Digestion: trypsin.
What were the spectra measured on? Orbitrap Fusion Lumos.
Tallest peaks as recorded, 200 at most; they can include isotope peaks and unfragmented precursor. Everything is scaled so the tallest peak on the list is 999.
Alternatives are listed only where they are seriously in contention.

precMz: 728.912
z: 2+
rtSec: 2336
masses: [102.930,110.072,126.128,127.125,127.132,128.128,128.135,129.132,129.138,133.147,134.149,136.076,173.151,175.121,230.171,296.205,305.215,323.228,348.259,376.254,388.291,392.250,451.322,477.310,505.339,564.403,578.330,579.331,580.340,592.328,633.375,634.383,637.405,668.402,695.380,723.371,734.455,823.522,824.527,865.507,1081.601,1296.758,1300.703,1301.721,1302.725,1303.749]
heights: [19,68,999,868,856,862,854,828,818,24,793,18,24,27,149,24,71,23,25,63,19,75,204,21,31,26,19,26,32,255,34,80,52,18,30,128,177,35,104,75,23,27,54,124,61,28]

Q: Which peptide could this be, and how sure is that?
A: (+304.21)-ATDMPWK(+304.21)
Certainty: high, 99%

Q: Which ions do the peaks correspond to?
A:
| m/z | ion |
|---|---|
| 126.128 | reporter |
| 127.125 | reporter |
| 128.128 | reporter |
| 127.132 | reporter |
| 128.135 | reporter |
| 129.132 | reporter |
| 129.138 | reporter |
| 134.149 | reporter |
| 592.328 | b3 |
| 451.322 | y1 |
| 734.455 | y3 |
| 723.371 | b4 |
| 865.507 | y4 |
| 305.215 | intact tag |
| 376.254 | b1 |
| 637.405 | y2 |
| 695.380 | a4 |
| 348.259 | a1 |
| 133.147 | reporter |
| 477.310 | b2 |

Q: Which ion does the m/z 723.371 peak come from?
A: Ion: b4. m/z: 723.371. Corresponds to the first 4 residues (ATDM), charge 1+.

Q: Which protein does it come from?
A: Serine/threonine-protein kinase MRCK alpha (Cdc42bpa, Q3UU96), residues 861 to 867.